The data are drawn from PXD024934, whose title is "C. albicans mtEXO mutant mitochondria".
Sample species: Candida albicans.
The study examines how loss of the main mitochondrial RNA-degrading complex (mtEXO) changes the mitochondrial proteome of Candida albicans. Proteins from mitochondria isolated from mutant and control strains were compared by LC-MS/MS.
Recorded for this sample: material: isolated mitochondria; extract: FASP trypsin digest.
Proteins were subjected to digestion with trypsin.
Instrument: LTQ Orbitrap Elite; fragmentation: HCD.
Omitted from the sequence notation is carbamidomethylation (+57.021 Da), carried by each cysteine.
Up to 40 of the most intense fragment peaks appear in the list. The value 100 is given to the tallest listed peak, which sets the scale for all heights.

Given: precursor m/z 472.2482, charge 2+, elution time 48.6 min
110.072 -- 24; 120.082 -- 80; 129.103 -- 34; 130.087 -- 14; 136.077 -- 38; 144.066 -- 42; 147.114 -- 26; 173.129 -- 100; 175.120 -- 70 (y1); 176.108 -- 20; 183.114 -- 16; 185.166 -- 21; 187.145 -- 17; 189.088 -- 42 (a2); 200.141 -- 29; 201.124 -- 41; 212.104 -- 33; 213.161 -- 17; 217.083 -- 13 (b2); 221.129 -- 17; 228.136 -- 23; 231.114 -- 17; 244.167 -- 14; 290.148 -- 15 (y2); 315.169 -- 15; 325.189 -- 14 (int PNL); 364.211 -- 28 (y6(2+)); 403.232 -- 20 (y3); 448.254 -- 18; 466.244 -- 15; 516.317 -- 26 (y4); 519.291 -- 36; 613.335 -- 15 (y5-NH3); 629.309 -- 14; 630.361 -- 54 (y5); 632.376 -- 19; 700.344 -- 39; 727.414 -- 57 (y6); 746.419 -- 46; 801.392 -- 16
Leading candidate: DTPNLIDR (99%)
Elemental formula: C39H66N12O15
Calculated mass: 942.4771 Da
Cleavages seen: 6 of 7
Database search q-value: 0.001
Protein: Mannose-1-phosphate guanyltransferase (MPG1, O93827)
Position in protein: 152-159
Protein's organism: Candida albicans
Stretches of unproven order: D1-T2